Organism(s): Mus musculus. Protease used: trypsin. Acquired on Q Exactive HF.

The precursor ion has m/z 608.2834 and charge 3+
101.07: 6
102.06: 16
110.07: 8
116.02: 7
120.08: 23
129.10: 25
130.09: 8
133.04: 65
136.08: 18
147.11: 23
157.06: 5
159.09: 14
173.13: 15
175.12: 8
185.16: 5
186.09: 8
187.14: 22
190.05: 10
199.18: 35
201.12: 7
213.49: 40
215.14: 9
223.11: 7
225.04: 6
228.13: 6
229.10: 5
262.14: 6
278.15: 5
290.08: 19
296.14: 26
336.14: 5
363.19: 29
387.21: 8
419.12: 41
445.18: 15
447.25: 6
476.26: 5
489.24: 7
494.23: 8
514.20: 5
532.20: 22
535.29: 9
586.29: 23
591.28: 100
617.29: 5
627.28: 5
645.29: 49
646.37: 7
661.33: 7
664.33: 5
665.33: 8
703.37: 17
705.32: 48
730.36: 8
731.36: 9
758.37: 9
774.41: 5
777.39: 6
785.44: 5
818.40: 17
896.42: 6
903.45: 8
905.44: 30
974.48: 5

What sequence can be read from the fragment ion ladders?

The precursor, m/z 608.2834 with charge state 3+, has neutral mass 1821.828 Da.

y series, reading in from the C-terminus, initial value water plus a proton (19.018):
y1 147.11: +128.09 = K
y2 262.14: +115.03 = D
y3 363.19: +101.05 = T
y4 494.23: +131.04 = M
y5 591.28: +97.05 = P
y6 705.32: +114.04 = N
y7 818.40: +113.08 = L/I
y8 905.44: +87.04 = S
From the final y ion to the full peptide (MH+): 917.40 = a gap that this step does not resolve

b series, N-terminal end first, starting from the mass of a proton (1.007):
b 387.21: +386.20 = a gap that this step does not resolve
b 645.29: +258.08 = perhaps E + E
b 758.37: +113.08 = L/I

Across the two ladders, b 758.37 to the complement of y 905.44: 160.03 = C(+57.02)

So far the sequence reads [gap 386.20][gap 258.08]LC[Carbamidomethyl]SLNPMTDK, with masses in place of the unread parts. Leu and Ile weigh the same, so both are written L.

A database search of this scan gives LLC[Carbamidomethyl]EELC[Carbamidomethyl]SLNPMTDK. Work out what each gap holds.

The gap of 386.20 is LLC[Carbamidomethyl], calculated 386.199.
The gap of 258.08 is EE, calculated 258.085.
Total: 1821.831 Da calculated, 1821.828 Da from the precursor.

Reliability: very strong, 99%
Assignments: Imm-E 102.06, y1-H2O 129.10, y1-NH3 130.09, Imm-C(cam) 133.04, y1 147.11, SL-CO internal 173.13, a2 199.18, SL internal 201.12, LN internal 228.13, PM internal 229.10, y2 262.14, C[Carbamidomethyl]E internal 290.08, y5 2+ 296.14, y3 363.19, b3 387.21, C[Carbamidomethyl]EE internal 419.12, PMTD internal 445.18, y4 494.23, LC[Carbamidomethyl]EE internal 532.20, y5 591.28, a5 617.29, b5-H2O 627.28, b5 645.29, y6 705.32, b6 758.37, y7 818.40, y8 905.44